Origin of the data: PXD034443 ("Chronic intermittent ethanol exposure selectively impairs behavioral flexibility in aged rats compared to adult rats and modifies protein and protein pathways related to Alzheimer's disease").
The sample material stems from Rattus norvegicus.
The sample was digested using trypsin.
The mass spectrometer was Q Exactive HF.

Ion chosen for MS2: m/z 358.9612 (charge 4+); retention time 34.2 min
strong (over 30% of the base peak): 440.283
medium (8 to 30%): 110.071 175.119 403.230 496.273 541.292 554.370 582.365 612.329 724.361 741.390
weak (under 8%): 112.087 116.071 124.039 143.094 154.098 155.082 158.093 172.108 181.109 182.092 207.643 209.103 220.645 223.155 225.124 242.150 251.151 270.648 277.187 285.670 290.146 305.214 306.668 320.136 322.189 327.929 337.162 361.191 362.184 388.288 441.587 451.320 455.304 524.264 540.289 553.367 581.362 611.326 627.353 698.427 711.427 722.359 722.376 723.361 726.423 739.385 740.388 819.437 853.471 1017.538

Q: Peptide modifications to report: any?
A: Yes (a TMTpro tag on the N-terminus).

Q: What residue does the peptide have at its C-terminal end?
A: Arginine (R)

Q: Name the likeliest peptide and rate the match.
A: [+304.2071]-IYIQAHIDR
Confidence in the match: near certain
Not ruled out: n/a

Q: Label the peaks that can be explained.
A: 175.119 [y1+] | 290.146 [y2+] | 403.230 [y3+] | 540.289 [y4+] | 270.648 [y4++] | 611.326 [y5+] | 739.385 [y6+] | 581.362 [b2+] | 158.093 [y1-NH3+] | 722.359 [y6-NH3+] | 361.191 [y6-H2O++] | 553.367 [a2+] | 322.189 [internal AHI] | 337.162 [internal QAH] | 110.071 [immonium H] | 112.087 [immonium R-NH3] | 305.214 [whole tag]

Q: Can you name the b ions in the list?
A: b2.

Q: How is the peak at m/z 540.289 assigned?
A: That's y4+ at m/z 540.289, in other words the last 4 residues (HIDR), charge 1+.

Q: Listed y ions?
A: y1, y2, y3, y4, y5 and y6.